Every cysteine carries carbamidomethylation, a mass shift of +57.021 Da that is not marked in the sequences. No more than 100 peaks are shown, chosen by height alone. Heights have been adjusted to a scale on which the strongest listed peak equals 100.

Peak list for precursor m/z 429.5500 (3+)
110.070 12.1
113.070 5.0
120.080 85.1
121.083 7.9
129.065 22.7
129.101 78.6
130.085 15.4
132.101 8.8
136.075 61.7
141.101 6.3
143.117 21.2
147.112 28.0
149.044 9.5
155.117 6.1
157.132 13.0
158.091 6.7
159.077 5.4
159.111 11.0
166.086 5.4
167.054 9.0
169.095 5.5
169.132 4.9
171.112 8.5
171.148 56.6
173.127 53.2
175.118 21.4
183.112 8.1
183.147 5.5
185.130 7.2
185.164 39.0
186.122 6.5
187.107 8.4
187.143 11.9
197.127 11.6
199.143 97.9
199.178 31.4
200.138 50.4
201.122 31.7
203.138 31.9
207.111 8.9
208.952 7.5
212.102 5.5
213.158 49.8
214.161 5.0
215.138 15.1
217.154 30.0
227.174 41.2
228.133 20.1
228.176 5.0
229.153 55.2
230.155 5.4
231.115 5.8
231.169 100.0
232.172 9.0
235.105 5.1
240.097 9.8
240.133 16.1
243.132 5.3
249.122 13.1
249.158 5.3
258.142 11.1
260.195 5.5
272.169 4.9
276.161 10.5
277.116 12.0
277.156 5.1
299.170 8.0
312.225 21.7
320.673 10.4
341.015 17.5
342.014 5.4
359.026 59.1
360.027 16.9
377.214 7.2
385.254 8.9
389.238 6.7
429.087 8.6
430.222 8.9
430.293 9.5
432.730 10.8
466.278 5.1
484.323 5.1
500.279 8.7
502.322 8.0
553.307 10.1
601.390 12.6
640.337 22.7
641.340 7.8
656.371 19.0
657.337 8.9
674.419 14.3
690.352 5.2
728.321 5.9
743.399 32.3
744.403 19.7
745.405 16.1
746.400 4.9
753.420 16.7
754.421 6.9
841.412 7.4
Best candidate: EQFELSSYKR
Reliability: 0.99
Close rivals: none
Formula: C57H87N15O19; Intensity explained: 16%; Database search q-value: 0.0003; Order not fixed by the main ion series: E1-E4, Y8-K9
Fragment assignments: imm. F at 120.080; imm. F iso1 at 121.083; imm. Y at 136.075; y(1)-NH3 at 158.091; y(1) at 175.118; b(2)-H2O at 240.097; y(4)²⁺ at 277.156; y(5)²⁺ at 320.673; y(6)²⁺ at 377.214; y(7)-H2O²⁺ at 432.730; y(3) at 466.278; y(4) at 553.307; y(5) at 640.337; y(5) iso1 at 641.340; y(6) at 753.420; y(6) iso1 at 754.421

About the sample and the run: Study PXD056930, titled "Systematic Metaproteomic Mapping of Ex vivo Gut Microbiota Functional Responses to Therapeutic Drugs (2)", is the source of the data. Protein cleavage by trypsin. Note that the data were acquired on Orbitrap Exploris 480 with HCD fragmentation.